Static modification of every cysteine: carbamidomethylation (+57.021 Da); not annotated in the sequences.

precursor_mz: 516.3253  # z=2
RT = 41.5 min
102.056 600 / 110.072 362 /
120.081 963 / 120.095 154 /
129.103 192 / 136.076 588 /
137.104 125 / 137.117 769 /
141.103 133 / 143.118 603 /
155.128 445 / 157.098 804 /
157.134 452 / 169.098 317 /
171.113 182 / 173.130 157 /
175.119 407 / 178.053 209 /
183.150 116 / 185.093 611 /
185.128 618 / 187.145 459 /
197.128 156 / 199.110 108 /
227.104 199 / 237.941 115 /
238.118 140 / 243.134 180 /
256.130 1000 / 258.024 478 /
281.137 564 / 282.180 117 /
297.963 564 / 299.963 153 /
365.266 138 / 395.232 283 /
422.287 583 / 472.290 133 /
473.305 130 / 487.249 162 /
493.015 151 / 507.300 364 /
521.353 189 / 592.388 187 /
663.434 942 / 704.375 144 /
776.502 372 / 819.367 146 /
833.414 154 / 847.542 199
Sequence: SPAIAAVGPIK[Label:13C(6)15N(2)] (90%)
Elemental formula: C41[13C]6H82N10[15N]2O13 | Monoisotopic mass: 1030.6266 Da | Error: +9.1 ppm | Intensity explained: 38% | Observed mass: 1030.636 Da
Interpreted peaks:
137.117: y1-H2O+
155.128: y1+
157.098: a2+
185.093: b2+
238.118: b3-H2O+
256.130: b3+
282.180: internal PAI
365.266: y3+
422.287: y4+
521.353: y5+
592.388: y6+
663.434: y7+
776.502: y8+
847.542: y9+

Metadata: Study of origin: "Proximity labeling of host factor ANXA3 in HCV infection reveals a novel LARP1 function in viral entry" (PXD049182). Recorded for this sample: organism: Homo sapiens; hepatitis C virus; strain: Huh7.5; material: cell lysate streptavidin pull-down; extract: biotinylated proteins, streptavidin enrichment, in-gel trypsin digest. The proteins underwent trypsin digestion. Mass spectrometer: Q Exactive. Fragmentation method: HCD.